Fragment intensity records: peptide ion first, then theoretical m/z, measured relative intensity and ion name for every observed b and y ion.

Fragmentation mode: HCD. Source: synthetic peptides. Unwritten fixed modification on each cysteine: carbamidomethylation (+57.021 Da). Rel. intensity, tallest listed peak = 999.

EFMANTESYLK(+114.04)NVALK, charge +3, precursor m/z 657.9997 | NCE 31
147.113 | 529 [y1];
260.197 | 490 [y2];
277.118 | 509 [b2];
331.234 | 490 [y3];
393.745 | 140 [y6(2+)];
408.159 | 50 [b3];
430.302 | 180 [y4];
450.287 | 300 [y7(2+)];
531.819 | 230 [y8(2+)];
544.345 | 649 [y5];
575.335 | 260 [y9(2+)];
639.856 | 150 [y10(2+)];
690.380 | 549 [y11(2+)];
747.402 | 769 [y12(2+)];
782.920 | 889 [y13(2+)];
786.483 | 999 [y6];
848.440 | 509 [y14(2+)];
899.567 | 739 [y7];
1062.631 | 480 [y8];
1149.663 | 949 [y9];
1278.705 | 370 [y10];
1379.753 | 120 [y11]

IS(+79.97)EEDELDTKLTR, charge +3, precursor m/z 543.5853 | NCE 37
175.119 | 390 [y1];
259.176 | 70 [y4(2+)];
276.167 | 240 [y2];
281.090 | 30 [b2];
309.700 | 220 [y5(2+)];
367.214 | 50 [y6(2+)];
389.251 | 559 [y3];
423.756 | 140 [y7(2+)];
488.277 | 130 [y8(2+)];
517.346 | 280 [y4];
545.791 | 180 [y9(2+)];
610.312 | 130 [y10(2+)];
618.393 | 829 [y5];
733.420 | 999 [y6];
846.504 | 679 [y7];
975.547 | 300 [y8];
1090.574 | 480 [y9];
1219.616 | 110 [y10]

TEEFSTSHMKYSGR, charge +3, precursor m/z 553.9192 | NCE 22
231.098 | 320 [b2];
360.140 | 90 [b3];
439.719 | 10 [y7(2+)];
482.236 | 20 [y4];
483.235 | 20 [y8(2+)];
507.209 | 20 [b4];
533.759 | 50 [y9(2+)];
577.275 | 220 [y10(2+)];
610.331 | 10 [y5];
650.809 | 360 [y11(2+)];
715.330 | 999 [y12(2+)];
741.371 | 10 [y6];
779.851 | 70 [y13(2+)]

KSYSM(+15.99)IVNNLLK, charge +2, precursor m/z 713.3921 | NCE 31
147.113 | 972 [y1];
216.134 | 324 [b2];
260.197 | 999 [y2];
373.281 | 162 [y3];
379.198 | 162 [b3];
413.212 | 108 [b7(2+)];
466.230 | 108 [b4];
487.324 | 189 [y4];
527.255 | 756 [b9(2+)];
583.797 | 486 [b10(2+)];
601.367 | 513 [y5];
613.265 | 108 [b5];
700.435 | 621 [y6];
726.349 | 324 [b6];
813.519 | 324 [y7];
825.417 | 432 [b7];
939.460 | 297 [b8];
960.555 | 189 [y8];
1047.587 | 459 [y9];
1053.503 | 918 [b9];
1166.587 | 567 [b10];
1210.650 | 405 [y10];
1279.672 | 297 [b11];
1297.682 | 621 [y11]

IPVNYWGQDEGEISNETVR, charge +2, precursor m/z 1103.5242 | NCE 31
175.119 | 320 [y1];
211.144 | 529 [b2];
274.187 | 80 [y2];
310.213 | 200 [b3];
375.235 | 260 [y3];
424.255 | 460 [b4];
504.278 | 90 [y4];
587.319 | 549 [b5];
618.321 | 190 [y5];
705.353 | 679 [y6];
717.329 | 70 [y13(2+)];
773.398 | 230 [b6];
810.368 | 90 [y14(2+)];
818.437 | 410 [y7];
830.420 | 90 [b7];
891.900 | 30 [y15(2+)];
947.479 | 110 [y8];
948.922 | 30 [y16(2+)];
958.478 | 80 [b8];
1004.501 | 539 [y9];
1046.982 | 310 [y18(2+)];
1073.505 | 140 [b9];
1133.543 | 490 [y10];
1248.570 | 380 [y11];
1376.629 | 210 [y12];
1388.612 | 70 [b12];
1433.650 | 999 [y13];
1501.696 | 30 [b13];
1619.730 | 350 [y14];
1782.793 | 40 [y15]